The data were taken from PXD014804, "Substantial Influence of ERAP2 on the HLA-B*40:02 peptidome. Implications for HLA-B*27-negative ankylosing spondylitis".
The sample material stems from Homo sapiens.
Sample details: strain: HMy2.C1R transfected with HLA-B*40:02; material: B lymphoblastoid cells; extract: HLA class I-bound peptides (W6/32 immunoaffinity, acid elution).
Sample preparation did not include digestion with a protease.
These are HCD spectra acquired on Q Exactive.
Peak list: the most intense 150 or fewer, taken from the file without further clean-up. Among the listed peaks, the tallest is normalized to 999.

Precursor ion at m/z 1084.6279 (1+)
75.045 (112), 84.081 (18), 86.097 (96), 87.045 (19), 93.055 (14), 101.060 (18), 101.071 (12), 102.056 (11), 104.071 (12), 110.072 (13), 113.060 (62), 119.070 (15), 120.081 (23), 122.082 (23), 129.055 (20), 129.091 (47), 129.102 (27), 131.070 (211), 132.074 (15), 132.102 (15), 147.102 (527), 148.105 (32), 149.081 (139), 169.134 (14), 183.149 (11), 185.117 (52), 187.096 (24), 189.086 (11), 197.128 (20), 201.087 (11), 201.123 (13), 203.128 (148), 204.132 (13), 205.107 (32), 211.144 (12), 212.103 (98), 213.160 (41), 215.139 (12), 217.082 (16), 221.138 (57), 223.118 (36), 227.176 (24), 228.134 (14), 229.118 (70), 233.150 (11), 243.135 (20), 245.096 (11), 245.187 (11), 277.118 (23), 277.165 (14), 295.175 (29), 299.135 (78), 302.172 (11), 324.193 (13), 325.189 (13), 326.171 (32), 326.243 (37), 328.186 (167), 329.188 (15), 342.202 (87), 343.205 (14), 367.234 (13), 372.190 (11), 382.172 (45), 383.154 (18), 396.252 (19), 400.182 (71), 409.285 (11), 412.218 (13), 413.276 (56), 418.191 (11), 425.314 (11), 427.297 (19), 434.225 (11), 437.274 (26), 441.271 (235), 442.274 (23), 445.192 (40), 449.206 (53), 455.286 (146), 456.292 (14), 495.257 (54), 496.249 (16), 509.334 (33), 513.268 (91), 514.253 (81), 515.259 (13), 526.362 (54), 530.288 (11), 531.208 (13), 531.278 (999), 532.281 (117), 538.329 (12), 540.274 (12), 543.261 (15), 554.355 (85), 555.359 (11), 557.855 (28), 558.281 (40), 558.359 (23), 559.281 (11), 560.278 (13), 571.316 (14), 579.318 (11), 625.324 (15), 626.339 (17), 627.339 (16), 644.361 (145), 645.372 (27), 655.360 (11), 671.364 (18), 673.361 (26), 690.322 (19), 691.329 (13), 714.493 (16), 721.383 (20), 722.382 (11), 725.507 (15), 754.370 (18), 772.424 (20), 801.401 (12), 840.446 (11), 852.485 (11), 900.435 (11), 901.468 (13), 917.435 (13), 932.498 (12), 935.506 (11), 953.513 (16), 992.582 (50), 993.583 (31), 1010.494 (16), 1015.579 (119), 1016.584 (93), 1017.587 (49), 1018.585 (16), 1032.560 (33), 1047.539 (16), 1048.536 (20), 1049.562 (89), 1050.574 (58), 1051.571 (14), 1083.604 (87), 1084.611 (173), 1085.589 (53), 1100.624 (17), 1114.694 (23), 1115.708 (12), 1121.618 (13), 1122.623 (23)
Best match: VEVLLPNSTL (prob. 0.99)
PTMs: none | Molecular formula: C49H85N11O16 | Error: +2.8 ppm | Backbone bonds with an ion: 7 of 9 | Protein: Sterile alpha motif domain-containing protein 9 (SAMD9, Q5K651) | Location: 290-299 | Species: Homo sapiens | Observed mass: 1083.621 Da
Annotation:
| m/z | ion |
|---|---|
| 86.10 | L/I immonium |
| 102.06 | E immonium |
| 132.10 | y(1) |
| 201.12 | a(2) |
| 215.14 | y(2)-H2O |
| 229.12 | b(2) |
| 233.15 | y(2) |
| 299.14 | internal-PNS |
| 302.17 | y(3)-H2O |
| 324.19 | internal-EVL-H2O |
| 325.19 | internal-LPN |
| 326.24 | internal-VLL |
| 328.19 | b(3) |
| 329.19 | b(3) 13C |
| 342.20 | internal-EVL |
| 343.21 | internal-EVL 13C |
| 400.18 | internal-PNST |
| 412.22 | internal-LPNS |
| 413.28 | a(4) |
| 434.23 | y(4) |
| 441.27 | b(4) |
| 442.27 | b(4) 13C |
| 455.29 | internal-EVLL |
| 456.29 | internal-EVLL 13C |
| 513.27 | y(5)-H2O |
| 514.25 | y(5)-NH3 |
| 515.26 | y(5)-NH3 13C |
| 526.36 | a(5) |
| 531.28 | y(5) |
| 532.28 | y(5) 13C |
| 554.36 | b(5) |
| 555.36 | b(5) 13C |
| 644.36 | y(6) |
| 852.49 | b(8) |